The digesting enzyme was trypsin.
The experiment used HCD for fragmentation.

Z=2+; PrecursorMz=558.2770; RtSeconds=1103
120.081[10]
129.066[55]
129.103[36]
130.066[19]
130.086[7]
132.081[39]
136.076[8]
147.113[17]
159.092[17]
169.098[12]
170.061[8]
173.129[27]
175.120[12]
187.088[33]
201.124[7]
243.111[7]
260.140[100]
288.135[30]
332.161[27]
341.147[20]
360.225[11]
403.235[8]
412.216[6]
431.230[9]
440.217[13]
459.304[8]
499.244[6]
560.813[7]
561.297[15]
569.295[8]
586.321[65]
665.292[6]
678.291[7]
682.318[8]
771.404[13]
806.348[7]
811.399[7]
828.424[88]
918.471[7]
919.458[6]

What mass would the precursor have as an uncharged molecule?
The m/z less the proton mass (1.00728), all multiplied by 2, is 1114.539 Da.

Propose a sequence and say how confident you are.
  TWGGQPENVK (99%)

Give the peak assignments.
129.103 -> y1-H2O, 130.086 -> y1-NH3, 147.113 -> y1, 159.092 -> imm W, 243.111 -> internal GGQ, 260.140 -> a2, 288.135 -> b2, 341.147 -> internal PEN, 360.225 -> y3, 440.217 -> internal PENV, 499.244 -> y9-NH3^2, 569.295 -> y5-NH3, 586.321 -> y5, 771.404 -> y7, 811.399 -> y8-NH3, 828.424 -> y8